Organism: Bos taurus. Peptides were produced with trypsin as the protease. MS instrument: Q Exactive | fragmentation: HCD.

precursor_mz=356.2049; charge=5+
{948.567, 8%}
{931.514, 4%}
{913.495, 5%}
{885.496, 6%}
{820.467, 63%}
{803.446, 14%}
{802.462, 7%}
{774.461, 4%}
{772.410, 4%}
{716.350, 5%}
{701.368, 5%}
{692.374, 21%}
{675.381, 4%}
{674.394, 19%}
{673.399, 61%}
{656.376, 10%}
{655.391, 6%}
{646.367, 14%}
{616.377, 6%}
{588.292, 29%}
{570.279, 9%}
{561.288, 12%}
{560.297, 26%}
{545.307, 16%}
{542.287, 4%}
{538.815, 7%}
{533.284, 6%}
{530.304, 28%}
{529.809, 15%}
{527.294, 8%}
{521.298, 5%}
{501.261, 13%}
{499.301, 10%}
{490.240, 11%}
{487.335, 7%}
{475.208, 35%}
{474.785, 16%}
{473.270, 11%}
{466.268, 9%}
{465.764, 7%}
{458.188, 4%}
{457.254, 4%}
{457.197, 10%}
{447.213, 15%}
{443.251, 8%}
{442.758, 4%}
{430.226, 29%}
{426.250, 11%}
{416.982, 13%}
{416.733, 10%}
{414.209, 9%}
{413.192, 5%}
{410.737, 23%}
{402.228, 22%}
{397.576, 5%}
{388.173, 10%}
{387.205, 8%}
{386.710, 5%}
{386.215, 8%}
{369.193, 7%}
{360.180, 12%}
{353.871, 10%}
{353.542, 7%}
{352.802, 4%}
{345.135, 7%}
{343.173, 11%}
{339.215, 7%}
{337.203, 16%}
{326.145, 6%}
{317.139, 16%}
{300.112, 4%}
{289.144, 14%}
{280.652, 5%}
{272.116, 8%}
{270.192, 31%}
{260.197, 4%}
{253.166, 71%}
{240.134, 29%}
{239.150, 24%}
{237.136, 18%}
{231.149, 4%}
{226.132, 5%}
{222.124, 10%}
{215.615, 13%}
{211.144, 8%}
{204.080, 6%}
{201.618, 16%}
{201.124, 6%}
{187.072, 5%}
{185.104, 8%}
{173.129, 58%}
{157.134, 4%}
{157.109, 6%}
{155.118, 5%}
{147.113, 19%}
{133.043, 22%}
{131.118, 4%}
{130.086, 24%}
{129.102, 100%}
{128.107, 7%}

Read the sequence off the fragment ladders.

The precursor m/z of 356.2049 at charge 5+ translates to a neutral mass of 1775.988 Da.

y ions, from the C-terminus, starting at water plus a proton (19.018):
y1 147.113: +128.095 = K
y2 260.197: +113.084 = L/I
y4 487.335: +227.138 = a mass that would fit A + R, or L/I + N, or Q + V
y5 616.377: +129.042 = E
y6 673.399: +57.022 = G
y7 820.467: +147.068 = F
y8 948.567: +128.100 = K
Interval from the last y ion to the full peptide (MH+): 828.43 = a gap, not read here

b ladder from the N-terminus, baseline proton = 1.007:
b2 270.192: +269.185 = a mass that would fit L/I + R
b3 430.226: +160.034 = C(+57.02)
b4 501.261: +71.035 = A
b5 588.292: +87.031 = S

b 588.292 plus y 948.567 differs from the neutral mass plus two protons by 241.14 = a mass that would fit L/I + Q

Sequence with mass gaps: (269.185 Da)C[Carbamidomethyl]AS(241.14 Da)KFGE(227.138 Da)LK. Leu and Ile weigh the same, so both are written L.

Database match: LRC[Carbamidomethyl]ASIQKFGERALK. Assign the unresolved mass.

LR accounts for the 269.185 gap (calc. 269.185).
IQ accounts for the 241.14 gap (calc. 241.143).
RA accounts for the 227.138 gap (calc. 227.138).
Peptide mass: 1775.983 Da (calculated).

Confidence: very high
Peak assignments:
129.102,y1-H2O
130.086,y1-NH3
133.043,imm(C(cam))
147.113,y1
173.129,int. SI-CO
187.072,int. GE
201.124,int. SI
215.615,b3^2+
253.166,b2-NH3
260.197,y2
270.192,b2
289.144,int. RC[Carbamidomethyl]-CO
317.139,int. RC[Carbamidomethyl]
337.203,y6^2+
343.173,int. GER
352.802,prec-NH3^5+
388.173,int. RC[Carbamidomethyl]A
402.228,a3
410.737,y7^2+
413.192,b3-NH3
414.209,int. GERA
426.250,y11^3+
430.226,b3
466.268,y8-NH3^2+
474.785,y8^2+
475.208,int. RC[Carbamidomethyl]AS
487.335,y4
490.240,int. FGER
501.261,b4
529.809,y9-H2O^2+
530.304,y9-NH3^2+
538.815,y9^2+
560.297,a5
570.279,b5-H2O
588.292,b5
616.377,y5
655.391,y6-H2O
656.376,y6-NH3
673.399,y6
674.394,y12^2+
802.462,y7-H2O
803.446,y7-NH3
820.467,y7
948.567,y8